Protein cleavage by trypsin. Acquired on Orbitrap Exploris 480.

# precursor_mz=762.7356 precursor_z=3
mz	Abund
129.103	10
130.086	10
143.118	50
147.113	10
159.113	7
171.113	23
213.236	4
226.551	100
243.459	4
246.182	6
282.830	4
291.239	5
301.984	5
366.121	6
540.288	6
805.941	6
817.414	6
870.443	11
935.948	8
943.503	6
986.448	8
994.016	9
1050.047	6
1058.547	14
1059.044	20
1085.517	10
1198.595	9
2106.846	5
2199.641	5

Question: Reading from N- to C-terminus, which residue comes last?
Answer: Residue: lysine (K).

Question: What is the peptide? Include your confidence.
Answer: AVETEANRDVLLNAHLYMVK
Match probability: 0.99
Other contenders: -

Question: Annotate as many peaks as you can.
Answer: 147.113 -> y1; 246.182 -> y2; 540.288 -> y4; 943.503 -> y16²⁺; 994.016 -> y17²⁺; 1058.547 -> y18²⁺; 171.113 -> b2; 986.448 -> b9; 1085.517 -> b10; 1198.595 -> b11; 817.414 -> b15²⁺; 129.103 -> y1-H2O; 130.086 -> y1-NH3; 1050.047 -> y18-NH3²⁺; 143.118 -> a2; 1059.044 -> y18²⁺+i